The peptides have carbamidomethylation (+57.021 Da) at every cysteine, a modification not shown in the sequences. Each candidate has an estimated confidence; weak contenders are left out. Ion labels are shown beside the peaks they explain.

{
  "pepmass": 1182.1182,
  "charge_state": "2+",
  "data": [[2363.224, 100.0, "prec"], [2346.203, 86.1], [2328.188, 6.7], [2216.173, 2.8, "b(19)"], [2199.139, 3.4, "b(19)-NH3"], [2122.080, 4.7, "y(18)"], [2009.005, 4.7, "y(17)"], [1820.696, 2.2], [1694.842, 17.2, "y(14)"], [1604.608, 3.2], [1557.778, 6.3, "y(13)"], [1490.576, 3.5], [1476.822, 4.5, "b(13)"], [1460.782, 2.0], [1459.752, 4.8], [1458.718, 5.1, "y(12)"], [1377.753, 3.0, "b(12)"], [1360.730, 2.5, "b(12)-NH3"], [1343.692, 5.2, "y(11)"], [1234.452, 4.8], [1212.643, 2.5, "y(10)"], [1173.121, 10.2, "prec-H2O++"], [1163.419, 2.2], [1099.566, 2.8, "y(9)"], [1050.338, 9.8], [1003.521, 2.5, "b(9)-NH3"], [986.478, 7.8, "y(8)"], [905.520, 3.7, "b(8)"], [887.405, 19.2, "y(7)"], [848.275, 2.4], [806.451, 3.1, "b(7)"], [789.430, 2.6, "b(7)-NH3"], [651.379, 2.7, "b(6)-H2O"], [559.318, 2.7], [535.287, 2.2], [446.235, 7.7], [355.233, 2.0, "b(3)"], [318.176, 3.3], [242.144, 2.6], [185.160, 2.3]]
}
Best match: QLINTVHVDMLIVPLRDEEE (firm)
PTMs: none
Elemental formula: C103H171N27O34S
Mass error: +0.7 ppm
Source protein: Universal stress protein A (uspA, P0AED2)
Location: 125-144
Species: Escherichia coli
Order not shown by the fragments: Q1-L2, N4-V6, P14-E19

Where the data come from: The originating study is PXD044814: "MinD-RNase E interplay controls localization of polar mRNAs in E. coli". Sample origin: Escherichia coli. Sample details: strain: chi1488 (minicell-producing); material: minicells (cell poles); extract: anti-GFP pull-down of MS2-GFP-bound RNA, on-bead tryptic digest. Digested with trypsin. Instrument of acquisition: Q Exactive Plus. Where isotope peaks gave a fragment's charge, it was converted to its singly charged m/z.